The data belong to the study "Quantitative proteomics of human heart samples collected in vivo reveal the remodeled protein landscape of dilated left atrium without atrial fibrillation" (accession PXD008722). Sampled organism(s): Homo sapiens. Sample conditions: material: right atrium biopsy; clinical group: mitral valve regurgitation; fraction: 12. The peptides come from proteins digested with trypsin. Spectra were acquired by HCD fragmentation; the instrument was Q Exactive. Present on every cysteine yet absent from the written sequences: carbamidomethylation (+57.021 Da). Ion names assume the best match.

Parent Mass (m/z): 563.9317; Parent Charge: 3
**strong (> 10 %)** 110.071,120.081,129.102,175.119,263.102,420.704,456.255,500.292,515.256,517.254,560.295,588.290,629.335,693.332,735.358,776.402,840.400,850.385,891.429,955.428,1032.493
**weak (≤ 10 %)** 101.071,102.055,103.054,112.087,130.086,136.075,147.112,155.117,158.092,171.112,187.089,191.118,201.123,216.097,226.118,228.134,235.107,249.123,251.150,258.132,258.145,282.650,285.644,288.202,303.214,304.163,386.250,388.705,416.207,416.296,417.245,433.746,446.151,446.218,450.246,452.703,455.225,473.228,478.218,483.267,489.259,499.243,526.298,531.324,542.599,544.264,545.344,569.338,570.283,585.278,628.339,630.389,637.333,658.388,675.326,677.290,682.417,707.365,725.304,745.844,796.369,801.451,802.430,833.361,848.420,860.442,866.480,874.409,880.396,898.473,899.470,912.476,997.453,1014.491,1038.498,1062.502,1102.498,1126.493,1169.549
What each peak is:
- y1, 175.119
- y2, 303.214
- y3, 450.246
- y4²⁺, 282.650
- y5, 693.332
- y6, 840.400
- y6²⁺, 420.704
- y7, 955.428
- y7²⁺, 478.218
- y8, 1102.498
- b4, 416.207
- b5, 517.254
- b6, 588.290
- b7, 735.358
- b8, 850.385
- b9, 997.453
- b10, 1126.493
- y1-NH3, 158.092
- y3-CH4SO, 386.250
- y4-CH4SO, 500.292
- y5-CH4SO, 629.335
- y5-H2O, 675.326
- y6-CH4SO, 776.402
- y6-CH4SO²⁺, 388.705
- y7-CH4SO, 891.429
- y7-CH4SO²⁺, 446.218
- y8-CH4SO, 1038.498
- b5-H2O, 499.243
- b6-H2O, 570.283
- b6-H2O²⁺, 285.644
- b8-NH3, 833.361
- a5, 489.259
- a6, 560.295
- a7, 707.365
- p-CH4SO³⁺, 542.599
- int. FD-CO, 235.107
- int. FD, 263.102
- imm E, 102.055
- imm R-NH3, 112.087
- imm F, 120.081
Peptide matches:
1. RMAGTAFDFENM[Oxidation]KR [0.99]
Modified residues: oxidation on M12 | Intensity explained: 62% | Protein: Rab GDP dissociation inhibitor alpha (GDI1, P31150) | Protein positions: 423-436 | Organism: Homo sapiens | Stretches of unproven order: R1-G4